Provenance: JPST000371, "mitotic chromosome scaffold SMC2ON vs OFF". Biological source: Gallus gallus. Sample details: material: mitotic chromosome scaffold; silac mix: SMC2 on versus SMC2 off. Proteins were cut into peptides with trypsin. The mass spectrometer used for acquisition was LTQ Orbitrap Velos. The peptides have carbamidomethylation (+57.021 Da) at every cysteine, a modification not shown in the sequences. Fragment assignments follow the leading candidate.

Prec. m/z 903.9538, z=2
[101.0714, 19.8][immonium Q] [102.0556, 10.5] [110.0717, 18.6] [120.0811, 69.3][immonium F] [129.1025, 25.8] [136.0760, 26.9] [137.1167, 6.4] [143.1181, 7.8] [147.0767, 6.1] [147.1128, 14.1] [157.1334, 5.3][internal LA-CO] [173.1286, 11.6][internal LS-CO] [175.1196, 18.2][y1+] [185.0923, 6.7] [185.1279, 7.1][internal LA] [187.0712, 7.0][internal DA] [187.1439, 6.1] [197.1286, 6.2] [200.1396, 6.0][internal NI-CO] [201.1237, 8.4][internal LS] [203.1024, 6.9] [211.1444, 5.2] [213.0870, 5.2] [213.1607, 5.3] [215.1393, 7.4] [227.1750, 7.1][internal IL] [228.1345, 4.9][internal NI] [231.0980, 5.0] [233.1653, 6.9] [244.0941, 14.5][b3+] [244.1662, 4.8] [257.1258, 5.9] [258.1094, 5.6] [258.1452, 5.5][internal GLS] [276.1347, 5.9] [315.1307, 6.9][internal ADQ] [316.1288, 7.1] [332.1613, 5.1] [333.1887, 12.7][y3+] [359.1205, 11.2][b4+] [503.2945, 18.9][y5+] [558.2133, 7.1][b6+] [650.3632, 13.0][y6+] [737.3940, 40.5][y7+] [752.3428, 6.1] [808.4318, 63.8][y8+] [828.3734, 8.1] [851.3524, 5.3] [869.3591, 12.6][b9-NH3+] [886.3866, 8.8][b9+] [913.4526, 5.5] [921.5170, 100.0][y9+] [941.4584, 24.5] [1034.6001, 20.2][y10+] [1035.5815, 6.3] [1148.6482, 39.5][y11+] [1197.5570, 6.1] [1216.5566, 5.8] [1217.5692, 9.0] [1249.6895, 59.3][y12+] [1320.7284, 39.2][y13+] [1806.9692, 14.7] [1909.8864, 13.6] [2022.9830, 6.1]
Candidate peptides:
1. GDADQATNILASFGLSAR (prob. 99%)
Mass error: +1.2 ppm; Share of listed intensity explained: 66%; Bond coverage: 13 of 17; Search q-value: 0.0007; Residues whose order the peaks leave open: G1-A3, G14-L15, S16-A17